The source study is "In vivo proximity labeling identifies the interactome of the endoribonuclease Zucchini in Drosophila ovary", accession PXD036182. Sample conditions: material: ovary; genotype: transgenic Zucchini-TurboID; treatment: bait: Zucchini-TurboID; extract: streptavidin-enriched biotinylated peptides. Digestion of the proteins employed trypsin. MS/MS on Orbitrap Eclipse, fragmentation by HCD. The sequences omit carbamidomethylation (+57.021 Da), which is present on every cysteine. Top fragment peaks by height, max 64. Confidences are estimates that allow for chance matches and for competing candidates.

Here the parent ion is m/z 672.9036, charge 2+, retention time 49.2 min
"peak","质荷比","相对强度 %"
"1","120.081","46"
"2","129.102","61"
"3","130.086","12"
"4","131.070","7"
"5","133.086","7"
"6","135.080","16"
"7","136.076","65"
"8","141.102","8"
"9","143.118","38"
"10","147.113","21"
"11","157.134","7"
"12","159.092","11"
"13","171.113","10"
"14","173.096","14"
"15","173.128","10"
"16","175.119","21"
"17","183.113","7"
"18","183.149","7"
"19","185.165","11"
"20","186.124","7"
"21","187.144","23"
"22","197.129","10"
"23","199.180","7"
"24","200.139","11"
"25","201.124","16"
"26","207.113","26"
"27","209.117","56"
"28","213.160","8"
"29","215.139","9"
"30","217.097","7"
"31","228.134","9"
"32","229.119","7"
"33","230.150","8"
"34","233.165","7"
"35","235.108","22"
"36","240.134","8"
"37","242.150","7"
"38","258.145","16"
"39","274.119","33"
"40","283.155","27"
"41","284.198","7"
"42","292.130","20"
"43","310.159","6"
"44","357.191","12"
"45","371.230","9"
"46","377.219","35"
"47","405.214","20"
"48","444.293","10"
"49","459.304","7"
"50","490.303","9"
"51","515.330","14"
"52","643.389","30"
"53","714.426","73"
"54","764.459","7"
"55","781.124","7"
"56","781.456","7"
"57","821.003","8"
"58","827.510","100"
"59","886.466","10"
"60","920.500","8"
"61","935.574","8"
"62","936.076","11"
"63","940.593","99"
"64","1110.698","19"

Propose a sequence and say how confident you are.
FSGIILAQAGLVR, very strong

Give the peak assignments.
y1 175.119
y4 444.293
y5 515.330
y6 643.389
y7 714.426
y8 827.510
y9 940.593
y11 1110.698
b2 235.108
b3 292.130
b4 405.214
b2-H2O 217.097
b3-H2O 274.119
a2 207.113
a4 377.219
internal GI-CO 143.118
internal GI 171.113
internal LV-CO 185.165
internal LV 213.160
internal SGI-H2O 240.134
internal AGL 242.150
internal SGI 258.145
internal GII 284.198
internal SGII 371.230
Imm-F 120.081

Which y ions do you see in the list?
y1, y4, y5, y6, y7, y8, y9 and y11.

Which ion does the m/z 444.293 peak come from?
The ion y4 gives the peak at m/z 444.293; it corresponds to the last 4 residues (GLVR), charge 1+.